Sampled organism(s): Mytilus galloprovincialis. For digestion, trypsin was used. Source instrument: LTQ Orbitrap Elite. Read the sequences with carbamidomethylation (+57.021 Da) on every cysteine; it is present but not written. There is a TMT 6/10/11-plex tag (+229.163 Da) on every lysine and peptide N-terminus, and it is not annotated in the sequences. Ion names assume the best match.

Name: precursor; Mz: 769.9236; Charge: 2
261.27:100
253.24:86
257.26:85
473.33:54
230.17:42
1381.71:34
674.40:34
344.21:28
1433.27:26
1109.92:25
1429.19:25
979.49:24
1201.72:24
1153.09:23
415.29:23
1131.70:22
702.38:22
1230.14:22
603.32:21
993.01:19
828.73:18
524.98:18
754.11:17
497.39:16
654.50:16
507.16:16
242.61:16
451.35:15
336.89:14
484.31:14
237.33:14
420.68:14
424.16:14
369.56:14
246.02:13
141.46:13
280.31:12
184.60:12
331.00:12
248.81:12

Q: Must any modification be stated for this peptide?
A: No modification to report.

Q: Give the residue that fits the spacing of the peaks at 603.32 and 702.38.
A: The residue mass of valine (V) is 99.07, which matches the gap of 99.06.

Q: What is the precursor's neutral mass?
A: First m/z − 1.00728, then × 2: 1537.833 Da.

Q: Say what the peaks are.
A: y2 473.33, y5 674.40, b1 344.21, b3 603.32, b4 702.38, b7 979.49, a2 415.29, whole tag 230.17

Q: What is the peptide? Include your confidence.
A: NVCVYGGSPK, firm

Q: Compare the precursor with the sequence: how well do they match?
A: The mass error is -0.1 ppm, as the calculated m/z is 769.9237.